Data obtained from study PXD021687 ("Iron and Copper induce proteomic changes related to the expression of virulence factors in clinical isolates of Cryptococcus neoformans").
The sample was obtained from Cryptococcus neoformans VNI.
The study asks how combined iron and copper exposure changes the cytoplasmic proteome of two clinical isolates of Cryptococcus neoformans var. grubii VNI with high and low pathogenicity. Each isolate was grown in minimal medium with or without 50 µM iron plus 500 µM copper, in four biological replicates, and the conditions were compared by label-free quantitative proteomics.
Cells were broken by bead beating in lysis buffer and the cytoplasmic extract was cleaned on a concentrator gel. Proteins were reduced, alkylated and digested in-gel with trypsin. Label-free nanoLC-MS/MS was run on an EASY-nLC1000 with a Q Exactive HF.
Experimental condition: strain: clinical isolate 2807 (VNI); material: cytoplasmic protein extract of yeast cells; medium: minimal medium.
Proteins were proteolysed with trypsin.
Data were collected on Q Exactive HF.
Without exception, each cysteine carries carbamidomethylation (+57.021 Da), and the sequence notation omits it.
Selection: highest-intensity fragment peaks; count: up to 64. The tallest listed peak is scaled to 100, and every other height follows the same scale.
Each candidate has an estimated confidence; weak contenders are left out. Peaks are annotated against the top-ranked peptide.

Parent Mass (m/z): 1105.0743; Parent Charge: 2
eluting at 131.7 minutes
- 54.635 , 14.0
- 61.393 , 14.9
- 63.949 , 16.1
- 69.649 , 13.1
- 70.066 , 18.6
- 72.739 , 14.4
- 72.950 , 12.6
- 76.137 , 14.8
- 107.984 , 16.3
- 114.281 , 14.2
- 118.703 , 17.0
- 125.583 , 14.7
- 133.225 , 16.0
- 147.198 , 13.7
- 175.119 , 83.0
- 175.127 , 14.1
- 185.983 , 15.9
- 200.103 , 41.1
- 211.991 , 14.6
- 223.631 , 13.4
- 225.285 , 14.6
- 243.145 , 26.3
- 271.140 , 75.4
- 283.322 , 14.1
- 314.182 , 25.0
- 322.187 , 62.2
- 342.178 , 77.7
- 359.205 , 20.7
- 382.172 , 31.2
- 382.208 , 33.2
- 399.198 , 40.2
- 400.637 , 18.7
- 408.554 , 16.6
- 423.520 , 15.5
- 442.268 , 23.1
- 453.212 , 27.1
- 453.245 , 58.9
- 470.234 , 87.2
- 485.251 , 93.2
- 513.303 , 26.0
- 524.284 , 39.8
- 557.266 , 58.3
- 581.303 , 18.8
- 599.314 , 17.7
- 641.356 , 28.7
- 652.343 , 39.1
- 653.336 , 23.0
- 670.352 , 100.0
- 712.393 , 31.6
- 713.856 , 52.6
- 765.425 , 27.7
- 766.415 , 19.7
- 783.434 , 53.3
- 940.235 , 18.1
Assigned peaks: 70.066 [imm P], 175.119 [y1+], 200.103 [b3+], 243.145 [a4+], 271.140 [b4+], 314.182 [a5+], 322.187 [y2+], 342.178 [b5+], 442.268 [int. QSLI], 453.212 [b6-NH3+], 470.234 [b6+], 485.251 [y3+], 557.266 [b7+], 652.343 [b8-H2O+], 670.352 [b8+], 713.856 [y11++], 765.425 [b9-H2O+], 766.415 [b9-NH3+], 783.434 [b9+]
Leading candidate: AAGAAQSLIQPFLDNQVYFR
Estimated confidence: near certain, 99%
Formula: C101H153N27O29
Error: +0.6 ppm
Share of listed intensity explained: 58%
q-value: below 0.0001
Protein match: Proteasome subunit beta (CNAG_05865, J9VU93)
Location: 159-178
Precursor neutral mass: 2208.134 Da
Order not shown by the fragments: A1-G3, Q10-V17